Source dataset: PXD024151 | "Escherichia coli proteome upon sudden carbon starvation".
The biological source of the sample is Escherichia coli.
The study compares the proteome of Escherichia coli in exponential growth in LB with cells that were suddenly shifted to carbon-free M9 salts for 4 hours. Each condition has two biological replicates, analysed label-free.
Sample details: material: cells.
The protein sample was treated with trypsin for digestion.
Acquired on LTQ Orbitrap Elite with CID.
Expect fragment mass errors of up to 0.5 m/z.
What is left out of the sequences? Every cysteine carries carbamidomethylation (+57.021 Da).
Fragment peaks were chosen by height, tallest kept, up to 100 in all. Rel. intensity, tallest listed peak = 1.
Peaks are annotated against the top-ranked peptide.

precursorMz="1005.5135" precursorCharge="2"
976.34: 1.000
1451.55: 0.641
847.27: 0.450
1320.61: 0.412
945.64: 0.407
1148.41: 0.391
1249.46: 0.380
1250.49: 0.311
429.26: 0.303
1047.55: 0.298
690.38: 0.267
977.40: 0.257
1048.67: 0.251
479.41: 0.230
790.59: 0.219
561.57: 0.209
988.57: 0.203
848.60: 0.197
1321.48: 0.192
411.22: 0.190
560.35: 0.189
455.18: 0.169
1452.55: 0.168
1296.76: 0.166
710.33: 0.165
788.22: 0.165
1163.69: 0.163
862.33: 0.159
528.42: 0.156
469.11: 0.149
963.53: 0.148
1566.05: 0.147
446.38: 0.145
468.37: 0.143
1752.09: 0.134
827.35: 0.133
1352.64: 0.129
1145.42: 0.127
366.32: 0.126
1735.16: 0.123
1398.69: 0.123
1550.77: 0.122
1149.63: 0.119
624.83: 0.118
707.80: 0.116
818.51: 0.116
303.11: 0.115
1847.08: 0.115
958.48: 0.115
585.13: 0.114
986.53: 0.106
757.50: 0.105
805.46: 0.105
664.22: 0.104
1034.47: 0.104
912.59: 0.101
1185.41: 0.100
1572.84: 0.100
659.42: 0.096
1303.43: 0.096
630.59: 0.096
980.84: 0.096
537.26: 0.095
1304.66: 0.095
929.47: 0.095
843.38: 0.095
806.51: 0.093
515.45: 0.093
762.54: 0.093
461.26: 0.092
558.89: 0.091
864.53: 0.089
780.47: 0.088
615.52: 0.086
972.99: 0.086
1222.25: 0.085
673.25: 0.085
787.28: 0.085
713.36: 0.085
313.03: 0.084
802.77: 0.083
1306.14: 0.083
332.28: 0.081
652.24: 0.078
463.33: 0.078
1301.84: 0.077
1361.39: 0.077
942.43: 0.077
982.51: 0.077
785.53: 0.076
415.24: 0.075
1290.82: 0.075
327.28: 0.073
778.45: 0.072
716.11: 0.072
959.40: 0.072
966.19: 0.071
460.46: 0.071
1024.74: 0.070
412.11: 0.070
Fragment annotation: y4 446.38; y5 +N 560.35; y6 +V 659.42; y8 +GM 847.27; y9 +E 976.34; y10 +A 1047.55; y11 +T 1148.41; y12 +T 1249.46; y13 +A 1320.61; y14 +M 1451.55; y15 +V 1550.77; b3 +LFA 332.28; b4 +Q 460.46; b6 +VM 690.38; b8 +AT 862.33; b9 +T 963.53; b10 +A 1034.47; b11 +E 1163.69; y9-H2O 958.48; b6-NH3 673.25; b11-H2O 1145.42; y9 13C 977.40; y10 13C 1048.67; y12 13C 1250.49; y13 13C 1321.48; y14 13C 1452.55
Likeliest peptide: LFAQVMATTAEGMVNDALK 0.99
PTMs: none; Mass error: +8.1 ppm; Share of listed intensity explained: 43%; Backbone bonds with an ion: 12 of 18; From protein: Fructose-6-phosphate aldolase 1 (fsaA, P78055); Residues: 56-74; Species: Escherichia coli; Measured neutral mass: 2009.012 Da; Order taken from the database: L1-A3, G12-M13, D16-K19